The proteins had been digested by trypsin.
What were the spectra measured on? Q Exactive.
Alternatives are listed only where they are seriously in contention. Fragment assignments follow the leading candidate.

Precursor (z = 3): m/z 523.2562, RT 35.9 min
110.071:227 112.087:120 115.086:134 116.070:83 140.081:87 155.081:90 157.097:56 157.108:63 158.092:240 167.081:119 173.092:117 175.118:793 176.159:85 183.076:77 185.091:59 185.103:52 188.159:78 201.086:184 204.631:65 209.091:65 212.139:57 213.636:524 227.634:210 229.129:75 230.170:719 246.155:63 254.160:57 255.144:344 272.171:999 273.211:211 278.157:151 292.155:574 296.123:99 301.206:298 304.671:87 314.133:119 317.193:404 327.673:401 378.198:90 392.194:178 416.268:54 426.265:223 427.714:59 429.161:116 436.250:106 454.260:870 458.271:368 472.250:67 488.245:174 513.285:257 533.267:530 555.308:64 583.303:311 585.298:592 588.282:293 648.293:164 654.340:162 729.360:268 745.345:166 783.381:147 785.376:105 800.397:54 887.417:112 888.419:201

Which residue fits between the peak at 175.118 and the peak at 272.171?
A gap of 97.053 fits proline (P), residue mass 97.053.

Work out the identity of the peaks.
y1 +R = 175.118, y2 +P = 272.171, y4 +SE = 488.245, y5 +P = 585.298, y7 +AE = 785.376, b2 +[TMT6plex]-SH = 454.260, b2^2+ = 227.634, b3 +E = 583.303, b3^2+ = 292.155, b4 +A = 654.340, b4^2+ = 327.673, b5 +E = 783.381, b5^2+ = 392.194, b6^2+ +A = 427.714, y1-18 = 157.108, y1-17 = 158.092, y2-18 = 254.160, y2-17 = 255.144, b2-18 = 436.250, a2 = 426.265, a3 = 555.308, internal PS-28 = 157.097, internal PS-18 = 167.081, internal EA-28 = 173.092, internal EA-18 = 183.076, internal PS = 185.091, internal EA = 201.086, internal EPS-18 = 296.123, internal EPS = 314.133, immonium H = 110.071, immonium R-17 = 112.087, intact tag = 230.170

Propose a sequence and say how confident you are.
[TMT6plex]-SHEAEAEPSEPR
Assignment confidence: very strong
Other contenders: none in contention

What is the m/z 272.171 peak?
m/z 272.171 represents y2, namely the last 2 residues (PR), charge 1+.

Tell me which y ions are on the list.
y1, y2, y4, y5 and y7.

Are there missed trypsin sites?
Count: 0.

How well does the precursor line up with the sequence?
From the calculated m/z, 523.2565, an error of -0.6 ppm follows.